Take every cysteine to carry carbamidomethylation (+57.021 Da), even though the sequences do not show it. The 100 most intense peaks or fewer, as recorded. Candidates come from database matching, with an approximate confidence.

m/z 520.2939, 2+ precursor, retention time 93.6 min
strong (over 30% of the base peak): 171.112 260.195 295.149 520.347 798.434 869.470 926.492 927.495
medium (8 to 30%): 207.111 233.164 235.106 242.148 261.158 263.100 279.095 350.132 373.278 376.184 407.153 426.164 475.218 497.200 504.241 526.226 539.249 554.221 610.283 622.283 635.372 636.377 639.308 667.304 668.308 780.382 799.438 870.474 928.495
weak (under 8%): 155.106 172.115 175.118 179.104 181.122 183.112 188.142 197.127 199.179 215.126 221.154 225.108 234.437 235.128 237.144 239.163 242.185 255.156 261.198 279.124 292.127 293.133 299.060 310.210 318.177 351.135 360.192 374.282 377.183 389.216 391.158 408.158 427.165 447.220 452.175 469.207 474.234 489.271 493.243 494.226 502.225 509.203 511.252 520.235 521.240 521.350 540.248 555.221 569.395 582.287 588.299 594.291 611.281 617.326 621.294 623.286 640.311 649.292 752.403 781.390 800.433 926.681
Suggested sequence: LGAYDFLIK (99%)
Mods: none
Precursor error: -1.7 ppm
Share of listed intensity explained: 71%
Bond coverage: 6 of 8
Observed mass: 1038.573 Da
Fragment assignments: 260.20 = y2 +IK, 373.28 = y3 +L, 635.37 = y5 +DF, 798.43 = y6 +Y, 869.47 = y7 +A, 926.49 = y8 +G, 171.11 = b2 +LG, 242.15 = b3 +A, 667.30 = b6 +YDF, 780.38 = b7 +L, 242.19 = y2-H2O, 502.23 = b5-H2O, 649.29 = b6-H2O, 639.31 = a6, 207.11 = internal AY-CO, 233.16 = internal FL-CO, 235.11 = internal AY, 261.16 = internal FL, 263.10 = internal DF, 279.10 = internal YD, 292.13 = internal GAY, 350.13 = internal AYD, 376.18 = internal DFL, 407.15 = internal GAYD, 426.16 = internal YDF, 489.27 = internal DFLI, 497.20 = internal AYDF, 539.25 = internal YDFL, 172.12 = b2 iso1, 261.20 = y2 iso1, 351.14 = internal AYD iso1, 374.28 = y3 iso1, 408.16 = internal GAYD iso1, 427.17 = internal YDF iso1, 540.25 = internal YDFL iso1, 636.38 = y5 iso1, 640.31 = a6 iso1, 668.31 = b6 iso1, 781.39 = b7 iso1, 799.44 = y6 iso1, 870.47 = y7 iso1, 927.50 = y8 iso1, 928.50 = y8 iso2

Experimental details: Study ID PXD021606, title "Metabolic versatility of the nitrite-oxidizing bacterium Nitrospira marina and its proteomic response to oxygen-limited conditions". The sample was taken from Nitrospira marina Nb-295. Filtered fixed cells lysed in SDS buffer; tube-gel trypsin digestion with reduction/alkylation; nanoLC C18 160 min gradient on Q Exactive Orbitrap, data-dependent top 15 MS/MS, m/z 380-1580. Conditions of this sample: strain: Nb-295; material: cells. Proteolytic enzyme: trypsin. MS/MS acquired on Q Exactive.